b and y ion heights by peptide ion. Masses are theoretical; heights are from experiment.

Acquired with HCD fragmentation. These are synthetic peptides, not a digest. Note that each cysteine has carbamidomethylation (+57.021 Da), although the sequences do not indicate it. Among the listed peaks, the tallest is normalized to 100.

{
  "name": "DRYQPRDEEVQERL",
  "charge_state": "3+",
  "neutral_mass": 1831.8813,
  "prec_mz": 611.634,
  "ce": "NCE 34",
  "Mz": [132.102,272.135,288.203,408.709,435.199,466.223,530.744,545.304,563.257,587.297,595.265,635.823,644.373,644.799,699.852,708.829,773.350,781.384,902.458,1017.485],
  "abundance": [15,27,41,33,20,71,38,44,86,16,100,83,44,47,32,49,70,89,32,26],
  "ann": ["y1","b2","y2","b6^2","b3","b7^2","b8^2","y4","b4","y9^2","b9^2","y10^2","y5","b10^2","y11^2","b11^2","b12^2","y12^2","y7","y8"]
}

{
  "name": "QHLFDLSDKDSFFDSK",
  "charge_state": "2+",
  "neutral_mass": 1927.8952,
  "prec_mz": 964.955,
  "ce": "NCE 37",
  "Mz": [147.113,234.145,266.125,349.172,379.209,496.240,643.309,730.341,754.388,845.368,956.447,973.463,1088.490,1175.521,1288.606,1403.633,1550.701,1663.785],
  "abundance": [31,100,94,44,65,32,14,42,7,28,9,31,12,22,14,17,15,6],
  "ann": ["y1","y2","b2","y3","b3","y4","y5","y6","b6","y7","b8","y8","y9","y10","y11","y12","y13","y14"]
}

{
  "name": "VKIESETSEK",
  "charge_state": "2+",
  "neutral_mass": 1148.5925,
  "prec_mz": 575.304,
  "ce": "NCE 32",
  "Mz": [147.113,228.171,276.155,341.255,363.187,464.235,470.297,525.769,593.278,680.310,809.352,922.436,1003.494,1050.531],
  "abundance": [8,23,3,9,7,8,1,42,2,18,38,100,1,3],
  "ann": ["y1","b2","y2","b3","y3","y4","b4","y9^2","y5","y6","y7","y8","b9","y9"]
}

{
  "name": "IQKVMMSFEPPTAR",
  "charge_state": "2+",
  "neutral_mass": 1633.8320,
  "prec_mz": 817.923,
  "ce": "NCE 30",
  "Mz": [175.119,242.150,246.156,370.245,444.257,469.313,541.309,600.354,633.305,670.352,697.352,731.394,761.381,817.420,818.426,904.452,965.495,1035.493,1094.537,1166.533,1265.602,1393.697],
  "abundance": [9,52,2,14,4,45,100,10,1,12,32,7,6,22,99,47,2,46,6,86,52,23],
  "ann": ["y1","b2","y2","b3","y4","b4","y5","b5","y11^2","y6","y12^2","b6","y13^2","y7","b7","y8","b8","y9","b9","y10","y11","y12"]
}

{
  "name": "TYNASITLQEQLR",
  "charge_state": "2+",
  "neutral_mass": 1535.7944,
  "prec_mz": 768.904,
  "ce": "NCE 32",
  "Mz": [175.119,265.118,379.161,416.262,673.363,786.447,887.495,1000.579,1087.611,1158.648,1272.691],
  "abundance": [55,41,27,18,20,28,100,46,68,23,41],
  "ann": ["y1","b2","b3","y3","y5","y6","y7","y8","y9","y10","y11"]
}

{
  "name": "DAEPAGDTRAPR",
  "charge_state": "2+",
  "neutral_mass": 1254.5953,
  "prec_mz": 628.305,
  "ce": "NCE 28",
  "Mz": [175.119,187.071,272.172,316.114,343.209,386.707,413.167,470.752,484.204,499.310,535.273,541.225,570.791,600.358,656.252,715.385,772.406,843.443,913.401,940.496,984.438,1081.491],
  "abundance": [2,6,2,3,3,1,1,57,1,1,6,1,100,16,6,1,1,1,2,3,1,1],
  "ann": ["y1","b2","y2","b3","y3","y7^2","b4","y9^2","b5","y4","y10^2","b6","y11^2","y5","b7","y6","y7","y8","b9","y9","b10","b11"]
}

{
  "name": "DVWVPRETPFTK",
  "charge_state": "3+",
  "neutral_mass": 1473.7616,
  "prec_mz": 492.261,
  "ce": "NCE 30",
  "Mz": [147.113,215.103,248.160,395.229,401.182,439.740,488.267,492.282,537.801,593.329,630.840,722.372,975.526,1074.594],
  "abundance": [7,11,10,1,2,1,34,5,26,1,100,1,23,2],
  "ann": ["y1","b2","y2","y3","b3","y7^2","y8^2","y4","y9^2","y5","y10^2","y6","y8","y9"]
}

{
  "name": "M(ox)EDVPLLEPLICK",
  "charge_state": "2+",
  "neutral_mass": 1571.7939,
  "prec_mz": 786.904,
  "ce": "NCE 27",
  "Mz": [147.113,277.085,307.143,392.112,420.228,491.181,533.312,541.818,588.233,591.352,630.364,701.317,759.407,814.401,872.491,943.444,985.575,1082.628,1153.581,1181.696,1266.665,1296.723,1425.766],
  "abundance": [1,25,10,64,3,44,1,7,1,1,31,1,9,3,7,3,3,100,1,5,1,6,1],
  "ann": ["y1","b2","y2","b3","y3","b4","y4","y9^2","b5","y10^2","y5","b6","y6","b7","y7","b8","y8","y9","b10","y10","b11","y11","y12"]
}

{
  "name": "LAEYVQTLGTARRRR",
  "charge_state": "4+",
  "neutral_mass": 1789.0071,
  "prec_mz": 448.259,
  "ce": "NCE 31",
  "Mz": [175.119,185.128,244.164,314.171,331.220,357.733,362.892,405.578,408.257,436.768,438.601,477.234,492.955,535.969,539.306,543.834,559.648,607.863,657.397,738.929,803.450],
  "abundance": [22,27,1,5,1,1,2,9,1,8,19,1,48,88,4,25,100,48,31,14,2],
  "ann": ["y1","b2","y3^2","b3","y2","y5^2","y9^3","y10^3","y6^2","y7^2","y11^3","b4","y12^3","y13^3","b14^3","y9^2","y14^3","y10^2","y11^2","y12^2","y13^2"]
}

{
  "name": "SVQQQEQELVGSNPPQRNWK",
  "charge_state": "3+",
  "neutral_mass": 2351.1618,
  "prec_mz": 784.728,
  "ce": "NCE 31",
  "Mz": [147.113,187.108,315.166,333.192,414.727,443.225,447.235,463.254,520.275,563.791,571.283,592.302,603.336,641.836,698.378,700.326,731.395,762.900,826.929,828.448,891.450,925.500,955.479,957.427,1010.496,1019.509,1039.543,1070.511,1083.538,1126.575,1183.597,1282.665,1395.749],
  "abundance": [9,61,41,10,6,18,7,54,9,7,11,71,7,41,44,6,2,41,47,29,72,100,63,5,28,53,13,2,33,9,49,17,7],
  "ann": ["y1","b2","b3","y2","y6^2","b4","y3","y7^2","y8^2","y9^2","b5","y10^2","y4","y11^2","y12^2","b6","y5","y13^2","y14^2","y6","y15^2","y7","y16^2","b8","b18^2","y17^2","y8","b9","y18^2","y9","y10","y11","y12"]
}

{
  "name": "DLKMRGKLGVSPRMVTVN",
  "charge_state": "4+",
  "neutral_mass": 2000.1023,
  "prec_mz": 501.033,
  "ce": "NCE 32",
  "Mz": [133.061,229.118,232.129,415.239,471.781,480.282,500.292,501.774,523.962,549.826,556.985,590.667,591.671,593.342,623.690,629.366,644.355,701.376,757.435,829.471,834.974,885.497,887.003],
  "abundance": [100,5,4,5,10,6,7,10,5,7,21,64,6,19,9,24,3,8,4,3,9,34,3],
  "ann": ["y1","b2","y2","b7^2","b8^2","b13^3","b9^2","y9^2","b14^3","b10^2","b15^3","b16^3","y16^3","b11^2","b17^3","y17^3","b5","b6","y14^2","b7","b15^2","b16^2","y16^2"]
}